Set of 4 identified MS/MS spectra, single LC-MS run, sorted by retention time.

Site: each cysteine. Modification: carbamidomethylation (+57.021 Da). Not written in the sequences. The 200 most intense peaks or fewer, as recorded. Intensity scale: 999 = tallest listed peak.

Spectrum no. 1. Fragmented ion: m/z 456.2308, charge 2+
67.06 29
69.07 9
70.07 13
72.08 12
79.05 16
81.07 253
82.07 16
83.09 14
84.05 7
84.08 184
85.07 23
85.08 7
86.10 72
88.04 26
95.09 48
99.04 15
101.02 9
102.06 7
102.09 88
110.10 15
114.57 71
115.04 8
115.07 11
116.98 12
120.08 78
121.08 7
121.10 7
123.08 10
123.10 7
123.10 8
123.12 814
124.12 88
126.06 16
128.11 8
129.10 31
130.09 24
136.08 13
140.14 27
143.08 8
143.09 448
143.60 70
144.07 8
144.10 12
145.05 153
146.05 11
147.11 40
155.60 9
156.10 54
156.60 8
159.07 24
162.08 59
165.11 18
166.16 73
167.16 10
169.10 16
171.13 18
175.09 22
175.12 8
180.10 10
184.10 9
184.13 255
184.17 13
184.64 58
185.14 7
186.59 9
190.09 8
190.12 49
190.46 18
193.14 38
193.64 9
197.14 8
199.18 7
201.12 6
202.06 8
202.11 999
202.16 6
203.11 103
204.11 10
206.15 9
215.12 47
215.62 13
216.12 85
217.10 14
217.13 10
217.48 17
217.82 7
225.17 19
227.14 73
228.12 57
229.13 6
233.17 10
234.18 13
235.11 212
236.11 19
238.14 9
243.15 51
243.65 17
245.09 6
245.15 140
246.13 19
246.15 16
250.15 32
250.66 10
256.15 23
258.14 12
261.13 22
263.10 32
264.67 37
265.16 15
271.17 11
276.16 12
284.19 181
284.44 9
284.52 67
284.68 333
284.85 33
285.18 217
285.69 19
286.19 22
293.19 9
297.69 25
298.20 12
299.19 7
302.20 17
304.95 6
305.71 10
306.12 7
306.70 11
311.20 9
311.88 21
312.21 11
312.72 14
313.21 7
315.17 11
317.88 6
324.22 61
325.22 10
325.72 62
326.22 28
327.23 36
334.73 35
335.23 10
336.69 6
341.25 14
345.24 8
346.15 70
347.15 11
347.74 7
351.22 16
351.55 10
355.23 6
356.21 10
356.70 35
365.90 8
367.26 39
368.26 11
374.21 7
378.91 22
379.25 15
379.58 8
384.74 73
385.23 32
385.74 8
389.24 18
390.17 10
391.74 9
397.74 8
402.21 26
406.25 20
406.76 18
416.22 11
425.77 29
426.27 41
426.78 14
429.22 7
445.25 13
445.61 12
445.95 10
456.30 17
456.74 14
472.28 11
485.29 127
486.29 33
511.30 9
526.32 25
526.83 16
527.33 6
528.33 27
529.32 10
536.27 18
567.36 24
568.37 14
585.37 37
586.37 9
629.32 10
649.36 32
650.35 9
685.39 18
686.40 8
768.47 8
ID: DFLM(+15.99)LEK (prob. 90%)
Modifications: oxidation on M4
Molecular formula: C41H66N8O13S
Theoretical neutral mass: 910.4470 Da
Share of listed intensity explained: 11%
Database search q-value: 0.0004
Fragment matches:
ion	m/z
a2	235.11
imm. K-NH3	84.08
imm. F	120.08
imm. L/I	86.10
y1	147.11
y5-CH4SO	585.37
b2	263.10
y5	649.36
y1-H2O	129.10
a1	88.04
y1-NH3	130.09
a2 isotope	236.11
y4	536.27
y3	389.24
y2-H2O	258.14
y2	276.16
y4-CH4SO	472.28
y5-CH4SO isotope	586.37
imm. E	102.06
imm. K-NH3 isotope	85.08
imm. E-H2O	84.05
imm. F isotope	121.08
b2-H2O	245.09

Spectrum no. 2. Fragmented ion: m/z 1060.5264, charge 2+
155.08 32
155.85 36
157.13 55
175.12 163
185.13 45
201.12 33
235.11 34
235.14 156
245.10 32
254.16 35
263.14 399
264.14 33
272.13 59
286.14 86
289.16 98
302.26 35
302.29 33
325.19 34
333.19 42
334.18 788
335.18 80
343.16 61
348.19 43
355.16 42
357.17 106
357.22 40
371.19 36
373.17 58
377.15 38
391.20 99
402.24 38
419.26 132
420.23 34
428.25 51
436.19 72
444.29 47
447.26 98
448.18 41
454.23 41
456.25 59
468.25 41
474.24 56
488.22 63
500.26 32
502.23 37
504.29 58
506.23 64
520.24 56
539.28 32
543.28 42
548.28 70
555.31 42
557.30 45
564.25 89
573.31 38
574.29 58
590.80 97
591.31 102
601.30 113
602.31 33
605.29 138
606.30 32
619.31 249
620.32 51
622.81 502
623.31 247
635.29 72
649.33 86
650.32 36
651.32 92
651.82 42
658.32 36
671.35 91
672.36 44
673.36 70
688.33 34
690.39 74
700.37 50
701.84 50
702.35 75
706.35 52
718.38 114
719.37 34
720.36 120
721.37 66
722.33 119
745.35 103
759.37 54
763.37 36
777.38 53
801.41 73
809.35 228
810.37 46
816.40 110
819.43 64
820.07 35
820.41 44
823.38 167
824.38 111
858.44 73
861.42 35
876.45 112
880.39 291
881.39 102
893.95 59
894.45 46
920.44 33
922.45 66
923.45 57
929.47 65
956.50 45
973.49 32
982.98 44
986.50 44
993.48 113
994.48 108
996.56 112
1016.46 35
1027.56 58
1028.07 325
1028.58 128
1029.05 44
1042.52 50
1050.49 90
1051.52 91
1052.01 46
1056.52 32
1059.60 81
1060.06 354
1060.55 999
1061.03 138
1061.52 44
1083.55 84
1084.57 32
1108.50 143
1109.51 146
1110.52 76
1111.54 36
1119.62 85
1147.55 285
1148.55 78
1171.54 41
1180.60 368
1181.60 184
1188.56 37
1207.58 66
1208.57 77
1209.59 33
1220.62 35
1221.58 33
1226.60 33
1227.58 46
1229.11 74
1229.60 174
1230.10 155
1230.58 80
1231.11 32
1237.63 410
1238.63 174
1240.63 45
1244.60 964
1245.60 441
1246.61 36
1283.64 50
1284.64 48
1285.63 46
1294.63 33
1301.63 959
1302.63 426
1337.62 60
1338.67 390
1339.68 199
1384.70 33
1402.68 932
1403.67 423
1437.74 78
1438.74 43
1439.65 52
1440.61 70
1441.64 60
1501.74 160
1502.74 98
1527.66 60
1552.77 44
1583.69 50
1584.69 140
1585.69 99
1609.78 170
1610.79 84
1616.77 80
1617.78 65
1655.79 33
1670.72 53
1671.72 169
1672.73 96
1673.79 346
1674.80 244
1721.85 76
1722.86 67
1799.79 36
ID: VYAIGDVTGPPGLASSAQM(+15.99)GGR (prob. 99%)
Modifications: oxidation on M19
Molecular formula: C90H146N26O31S
Theoretical neutral mass: 2119.0368 Da
Share of listed intensity explained: 63%
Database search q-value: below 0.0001
Fragment matches:
ion	m/z
y13	1244.60
y14	1301.63
y15	1402.68
b3	334.18
y13++	622.81
y13 isotope	1245.60
y14 isotope	1302.63
y15 isotope	1403.67
y14-CH4SO	1237.63
b2	263.14
y15-CH4SO	1338.67
y13-CH4SO	1180.60
y18	1673.79
y9	880.39
y12	1147.55
b6	619.31
y13++ isotope	623.31
y18 isotope	1674.80
y8	809.35
y15-CH4SO isotope	1339.68
y13-CH4SO isotope	1181.60
y14-CH4SO isotope	1238.63
y18-CH4SO	1609.78
y1	175.12
y16	1501.74
a2	235.14
a4	419.26
y7	722.33
b7	718.38
b6-H2O	601.30
y10	993.48
b9	876.45
y9-CH4SO	816.40
y10 isotope	994.48
y8-CH4SO	745.35
y9 isotope	881.39
a6	591.31
y3	289.16
y16 isotope	1502.74
b4	447.26
y13-CH4SO++	590.80
y14++	651.32
parent-H2O++	1051.52
y11	1050.49
y5	564.25
IGD internal	286.14
y12-CH4SO	1083.55
y18-CH4SO isotope	1610.79
b3 isotope	335.18
y17	1616.77
y12 isotope	1148.55
y16-CH4SO	1437.74
y15++ isotope	702.35
b8-H2O	801.41
b9-H2O	858.44
y6	635.29
y4	436.19
y17 isotope	1617.78
y10-CH4SO	929.47
b8	819.43
GDV internal	272.13
y19++	893.95
b5	504.29
GDVT internal	373.17
AI-CO internal	157.13
y15++	701.84
b7-H2O	700.37
y19++ isotope	894.45
parent-H2O++ isotope	1052.01
y13-NH3	1227.58
AI internal	185.13
y11-CH4SO	986.50
y17-CH4SO	1552.77
y16-CH4SO isotope	1438.74
YAI internal	348.19
y14++ isotope	651.82
y7-CH4SO	658.32
y13 2nd isotope	1246.61
b7 isotope	719.37
YA internal	235.11
y18-H2O	1655.79
y13-H2O	1226.60
VT internal	201.12
b2 isotope	264.14
GP internal	155.08

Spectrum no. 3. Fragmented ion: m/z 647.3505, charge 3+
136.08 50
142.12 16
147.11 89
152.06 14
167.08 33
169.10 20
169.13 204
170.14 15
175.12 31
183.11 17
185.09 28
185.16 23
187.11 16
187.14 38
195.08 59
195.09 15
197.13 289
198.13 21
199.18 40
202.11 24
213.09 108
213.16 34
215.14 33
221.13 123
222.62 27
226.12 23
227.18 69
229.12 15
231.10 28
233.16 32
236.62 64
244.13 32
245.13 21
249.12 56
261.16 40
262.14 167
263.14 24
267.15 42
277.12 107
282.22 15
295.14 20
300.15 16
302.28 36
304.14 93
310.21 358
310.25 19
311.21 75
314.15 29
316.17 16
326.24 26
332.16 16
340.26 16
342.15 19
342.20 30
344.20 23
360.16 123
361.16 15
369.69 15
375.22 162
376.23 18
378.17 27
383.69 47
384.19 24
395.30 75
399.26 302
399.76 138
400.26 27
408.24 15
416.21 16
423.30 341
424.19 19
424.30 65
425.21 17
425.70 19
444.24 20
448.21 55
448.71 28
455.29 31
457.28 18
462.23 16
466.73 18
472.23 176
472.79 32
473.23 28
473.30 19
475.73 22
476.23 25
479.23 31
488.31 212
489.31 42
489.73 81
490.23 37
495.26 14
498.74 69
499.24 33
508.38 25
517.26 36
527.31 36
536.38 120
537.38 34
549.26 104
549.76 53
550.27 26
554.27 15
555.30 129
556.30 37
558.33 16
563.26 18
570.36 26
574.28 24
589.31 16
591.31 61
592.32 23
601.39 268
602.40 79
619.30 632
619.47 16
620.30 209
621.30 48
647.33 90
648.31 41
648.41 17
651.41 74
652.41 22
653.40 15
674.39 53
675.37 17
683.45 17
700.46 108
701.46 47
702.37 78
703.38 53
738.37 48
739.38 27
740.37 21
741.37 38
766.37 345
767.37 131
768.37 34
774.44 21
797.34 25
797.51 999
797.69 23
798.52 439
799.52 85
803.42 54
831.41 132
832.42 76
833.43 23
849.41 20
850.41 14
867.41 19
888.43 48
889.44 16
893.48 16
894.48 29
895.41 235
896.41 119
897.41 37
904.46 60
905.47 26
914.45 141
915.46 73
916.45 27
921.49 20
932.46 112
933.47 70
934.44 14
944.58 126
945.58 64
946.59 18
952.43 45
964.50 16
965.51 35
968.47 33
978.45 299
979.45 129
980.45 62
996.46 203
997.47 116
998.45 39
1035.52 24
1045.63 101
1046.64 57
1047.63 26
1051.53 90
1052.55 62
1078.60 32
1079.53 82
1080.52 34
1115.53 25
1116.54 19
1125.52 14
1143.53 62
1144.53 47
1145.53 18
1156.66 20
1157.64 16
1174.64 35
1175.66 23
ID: RM(+15.99)PAFFETFPVILIDK (prob. 99%)
Modifications: oxidation on M2
Molecular formula: C93H142N20O23S
Theoretical neutral mass: 1939.0277 Da
Share of listed intensity explained: 78%
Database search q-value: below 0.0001
Fragment matches:
ion	m/z
y7	797.51
b5	619.30
y7 isotope	798.52
PVI internal	310.21
b6	766.37
PVIL internal	423.30
y7++	399.26
b8-H2O	978.45
PV internal	197.13
y5	601.39
b7	895.41
y4	488.31
b5 isotope	620.30
PV-CO internal	169.13
b8	996.46
b4	472.23
y2	262.14
y3	375.22
y7++ isotope	399.76
b7-CH4SO	831.41
b6 isotope	767.37
b5-CH4SO	555.30
b8-H2O isotope	979.45
y8	944.58
TF-CO internal	221.13
FET-H2O internal	360.16
PVILI internal	536.38
b7 isotope	896.41
b8 isotope	997.47
b8-CH4SO	932.46
y6	700.46
ET-H2O internal	213.09
FE internal	277.12
y9	1045.63
b2	304.14
y1	147.11
y7 2nd isotope	799.52
b9-CH4SO	1079.53
b8-H2O++	489.73
y5 isotope	602.40
b6-CH4SO	702.37
b7-CH4SO isotope	832.42
PVI internal isotope	311.21
PVILID internal	651.41
b8-CH4SO isotope	933.47
b8++	498.74
IL internal	227.18
PVIL internal isotope	424.30
y8 isotope	945.58
b4++	236.62
b9	1143.53
b8-H2O 2nd isotope	980.45
y9 isotope	1046.64
TF internal	249.12
b7++	448.21
a6	738.37
b6++	383.69
FF-CO internal	267.15
y4 isotope	489.31
IL-CO internal	199.18
b7 2nd isotope	897.41
b8-H2O++ isotope	490.23
b5-CH4SO isotope	556.30
VI internal	213.16
PVILI internal isotope	537.38
b6 2nd isotope	768.37
b9-CH4SO isotope	1080.52
b8++ isotope	499.24
a8	968.47
y2-H2O	244.13
y8++	472.79
ILID internal	455.29
LID internal	342.20
b4 isotope	473.23
ET internal	231.10
b7++ isotope	448.71
y7++ 2nd isotope	400.26
FET internal	378.17
a6 isotope	739.38
VIL internal	326.24
a9	1115.53
y2 isotope	263.14
b6++ isotope	384.19
VI-CO internal	185.16
FPV internal	344.20
PVILID internal isotope	652.41
FP internal	245.13
PV internal isotope	198.13
PA internal	169.10
y10-H2O	1156.66
FF internal	295.14
a4	444.24
a9 isotope	1116.54
y8++ isotope	473.30
FFE internal	424.19
y8 2nd isotope	946.59
FPVI internal	457.28
y3 isotope	376.23
b9-H2O++	563.26
ILI internal	340.26
y10-NH3	1157.64
PAF internal	316.17
PV-CO internal isotope	170.14
FET-H2O internal isotope	361.16
b4-CH4SO	408.24
ID internal	229.12
b9-H2O	1125.52

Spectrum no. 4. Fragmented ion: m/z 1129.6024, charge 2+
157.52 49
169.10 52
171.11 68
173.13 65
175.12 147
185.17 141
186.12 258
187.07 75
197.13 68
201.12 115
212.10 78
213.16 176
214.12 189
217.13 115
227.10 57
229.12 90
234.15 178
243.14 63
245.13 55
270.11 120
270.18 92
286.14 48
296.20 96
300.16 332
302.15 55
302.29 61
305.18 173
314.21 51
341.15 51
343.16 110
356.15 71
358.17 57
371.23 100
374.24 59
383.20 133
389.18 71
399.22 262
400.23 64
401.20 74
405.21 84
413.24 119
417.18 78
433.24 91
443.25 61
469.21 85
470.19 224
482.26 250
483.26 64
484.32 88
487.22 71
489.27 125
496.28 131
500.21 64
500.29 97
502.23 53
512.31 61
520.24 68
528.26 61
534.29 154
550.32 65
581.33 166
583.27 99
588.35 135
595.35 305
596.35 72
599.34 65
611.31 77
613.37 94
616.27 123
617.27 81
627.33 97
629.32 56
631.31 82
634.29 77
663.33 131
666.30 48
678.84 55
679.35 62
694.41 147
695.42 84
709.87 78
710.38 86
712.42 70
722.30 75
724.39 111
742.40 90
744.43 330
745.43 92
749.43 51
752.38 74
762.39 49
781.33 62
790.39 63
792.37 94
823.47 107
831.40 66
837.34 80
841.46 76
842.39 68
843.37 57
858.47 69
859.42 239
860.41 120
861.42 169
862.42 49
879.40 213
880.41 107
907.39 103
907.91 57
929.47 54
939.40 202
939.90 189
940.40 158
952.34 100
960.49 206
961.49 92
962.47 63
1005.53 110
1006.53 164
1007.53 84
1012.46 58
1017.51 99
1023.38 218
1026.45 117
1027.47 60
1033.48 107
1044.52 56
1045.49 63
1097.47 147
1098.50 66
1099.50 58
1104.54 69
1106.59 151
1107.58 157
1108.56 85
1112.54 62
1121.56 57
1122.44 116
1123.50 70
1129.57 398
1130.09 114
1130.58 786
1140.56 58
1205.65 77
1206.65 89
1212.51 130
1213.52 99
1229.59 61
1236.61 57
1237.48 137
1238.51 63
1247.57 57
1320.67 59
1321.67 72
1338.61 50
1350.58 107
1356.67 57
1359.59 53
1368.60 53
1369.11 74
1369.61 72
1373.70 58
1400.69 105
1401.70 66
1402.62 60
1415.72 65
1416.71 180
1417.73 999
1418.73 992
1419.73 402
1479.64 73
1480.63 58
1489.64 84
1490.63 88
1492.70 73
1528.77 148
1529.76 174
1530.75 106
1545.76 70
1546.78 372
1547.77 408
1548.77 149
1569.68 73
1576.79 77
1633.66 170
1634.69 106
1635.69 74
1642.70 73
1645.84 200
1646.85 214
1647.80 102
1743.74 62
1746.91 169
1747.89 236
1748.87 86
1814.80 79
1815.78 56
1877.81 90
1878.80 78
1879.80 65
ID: VLGELTVEPDVTFNGVVDQVK (prob. 99%)
Modifications: none
Molecular formula: C101H164N24O34
Theoretical neutral mass: 2257.1842 Da
Share of listed intensity explained: 34%
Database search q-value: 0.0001
Fragment matches:
ion	m/z
y13	1417.73
y13 isotope	1418.73
y14 isotope	1547.77
y13 2nd isotope	1419.73
y14	1546.78
LGE internal	300.16
y7	744.43
b6-H2O	595.35
b4	399.22
y15 isotope	1646.85
y15	1645.84
b2	213.16
y14-NH3	1529.76
y16	1746.91
y10	1106.59
y14 2nd isotope	1548.77
y14-H2O	1528.77
b7-H2O	694.41
a2	185.17
y4	489.27
LGEL internal	413.24
VDQ internal	343.16
y9	1005.53
y13-NH3	1400.69
a4	371.23
LTV-H2O internal	296.20
y7 isotope	745.43
b3	270.18
y11 isotope	1206.65
a5	484.32
b7-H2O isotope	695.42
y11	1205.65
GELT internal	401.20
y12 isotope	1321.67
b6-H2O isotope	596.35
b7	712.42
y8	858.47
y13-NH3 isotope	1401.70
b4 isotope	400.23
ELTV internal	443.25
b5	512.31
y3	374.24
y12	1320.67
LTV internal	314.21

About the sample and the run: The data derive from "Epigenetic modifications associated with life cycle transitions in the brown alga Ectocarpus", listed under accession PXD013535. Organism of origin: Ectocarpus siliculosus. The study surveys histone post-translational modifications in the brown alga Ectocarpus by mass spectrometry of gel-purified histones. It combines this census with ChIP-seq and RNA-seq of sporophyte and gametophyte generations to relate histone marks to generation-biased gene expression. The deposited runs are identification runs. Conditions of this sample: strain: Ec32; material: histones from isolated nuclei; extract: acid-extracted histones, SDS-PAGE gel band, protease digest. Digestion: trypsin. For these measurements the instrument was Q Exactive HF-X and fragmentation was done by HCD.